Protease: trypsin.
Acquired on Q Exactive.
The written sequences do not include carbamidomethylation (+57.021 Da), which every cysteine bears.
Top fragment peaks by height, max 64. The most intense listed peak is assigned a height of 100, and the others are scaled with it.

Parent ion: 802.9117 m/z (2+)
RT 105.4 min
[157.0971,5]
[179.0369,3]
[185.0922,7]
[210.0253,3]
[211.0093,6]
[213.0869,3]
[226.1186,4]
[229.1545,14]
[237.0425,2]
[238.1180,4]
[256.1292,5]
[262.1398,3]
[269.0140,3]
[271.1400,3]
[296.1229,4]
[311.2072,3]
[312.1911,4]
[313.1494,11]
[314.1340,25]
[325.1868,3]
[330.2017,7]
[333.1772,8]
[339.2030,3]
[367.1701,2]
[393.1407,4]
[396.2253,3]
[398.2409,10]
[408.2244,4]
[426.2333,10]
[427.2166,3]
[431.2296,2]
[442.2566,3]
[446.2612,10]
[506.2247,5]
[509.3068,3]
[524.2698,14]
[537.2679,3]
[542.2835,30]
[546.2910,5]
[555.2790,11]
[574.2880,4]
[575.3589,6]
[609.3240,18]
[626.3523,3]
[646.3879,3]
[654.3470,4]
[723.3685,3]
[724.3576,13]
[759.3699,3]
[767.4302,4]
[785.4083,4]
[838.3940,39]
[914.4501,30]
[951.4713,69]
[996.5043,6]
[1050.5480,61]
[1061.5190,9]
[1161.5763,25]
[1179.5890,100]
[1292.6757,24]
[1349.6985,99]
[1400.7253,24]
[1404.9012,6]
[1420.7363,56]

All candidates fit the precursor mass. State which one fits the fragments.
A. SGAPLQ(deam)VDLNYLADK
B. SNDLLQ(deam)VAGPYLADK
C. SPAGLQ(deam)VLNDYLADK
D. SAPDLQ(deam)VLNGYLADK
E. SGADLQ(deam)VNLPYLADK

Best fit: C
Ion matches (b and y): 14 for A, 5 for B, 20 for C, 7 for D and 5 for E.

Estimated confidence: 99%
Interpreted peaks:
- 157.0971: a2
- 185.0922: b2
- 226.1186: internal-PAG
- 238.1180: b3-H2O
- 256.1292: b3
- 262.1398: y2
- 313.1494: b4
- 333.1772: y3
- 339.2030: internal-PAGL
- 393.1407: internal-NDY
- 398.2409: a5
- 408.2244: b5-H2O
- 426.2333: b5
- 446.2612: y4
- 506.2247: internal-LNDY
- 537.2679: b6-H2O
- 555.2790: b6
- 609.3240: y5
- 626.3523: a7
- 654.3470: b7
- 724.3576: y6
- 767.4302: b8
- 838.3940: y7
- 951.4713: y8
- 996.5043: b10
- 1050.5480: y9
- 1161.5763: y10-H2O
- 1179.5890: y10
- 1292.6757: y11
- 1349.6985: y12
- 1420.7363: y13